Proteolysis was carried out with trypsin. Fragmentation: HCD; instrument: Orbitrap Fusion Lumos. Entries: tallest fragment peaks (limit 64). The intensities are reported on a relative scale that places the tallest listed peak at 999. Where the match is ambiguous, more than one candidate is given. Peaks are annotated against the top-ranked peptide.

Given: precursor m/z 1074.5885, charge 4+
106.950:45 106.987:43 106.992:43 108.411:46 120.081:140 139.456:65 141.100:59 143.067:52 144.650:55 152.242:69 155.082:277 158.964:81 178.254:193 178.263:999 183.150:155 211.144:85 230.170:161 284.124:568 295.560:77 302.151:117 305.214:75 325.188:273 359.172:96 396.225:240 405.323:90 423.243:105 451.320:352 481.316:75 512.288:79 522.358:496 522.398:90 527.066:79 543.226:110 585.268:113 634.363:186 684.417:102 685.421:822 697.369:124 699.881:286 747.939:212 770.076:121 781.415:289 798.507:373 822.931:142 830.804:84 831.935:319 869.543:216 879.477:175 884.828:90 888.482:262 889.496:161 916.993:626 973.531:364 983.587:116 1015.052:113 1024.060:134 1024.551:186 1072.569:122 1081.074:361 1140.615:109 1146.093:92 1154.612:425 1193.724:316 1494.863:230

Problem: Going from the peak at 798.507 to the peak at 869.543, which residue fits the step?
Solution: Observed difference: 71.036. Matching residue: alanine (A). Residue mass: 71.037.

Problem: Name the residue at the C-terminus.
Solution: Lysine, symbol K.

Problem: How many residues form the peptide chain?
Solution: Residue count: 31.

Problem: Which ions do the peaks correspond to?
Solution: [(120.081, "imm F"), (155.082, "internal PG"), (183.150, "internal PI-CO"), (211.144, "internal PI"), (284.124, "internal PGE"), (302.151, "internal PGF"), (305.214, "whole tag"), (325.188, "internal PLN"), (359.172, "internal NFP"), (396.225, "internal PLNA"), (451.320, "y1+"), (512.288, "internal PGFPL"), (522.358, "y2+"), (585.268, "internal PGEPGF"), (634.363, "b6++"), (685.421, "y3+"), (699.881, "b7++"), (747.939, "y11++"), (781.415, "b8++"), (798.507, "y4+"), (822.931, "b9-H2O++"), (831.935, "b9++"), (869.543, "y5+"), (879.477, "b10-H2O++"), (888.482, "b10++"), (889.496, "y14++"), (916.993, "b11++"), (973.531, "b12++"), (983.587, "y6+"), (1015.052, "b13-H2O++"), (1024.060, "b13++"), (1072.569, "b14-NH3++"), (1081.074, "b14++"), (1146.093, "b15-NH3++"), (1154.612, "b15++"), (1193.724, "y8+"), (1494.863, "y11+")]

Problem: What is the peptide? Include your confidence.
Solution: (+304.21)-SQGEK(+304.21)EMYTLGITNFPIPGEPGFPLNAIYAK(+304.21) (firm)

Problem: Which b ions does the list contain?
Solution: b6, b7, b8, b9, b10, b11, b12, b13, b14 and b15.

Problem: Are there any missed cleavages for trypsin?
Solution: n = 1; after K5.

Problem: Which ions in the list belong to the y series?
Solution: y1, y2, y3, y4, y5, y6, y8, y11 and y14.

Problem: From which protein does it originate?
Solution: Actin-related protein 2/3 complex subunit 3 (Arpc3, Q9JM76), residues 89 to 119.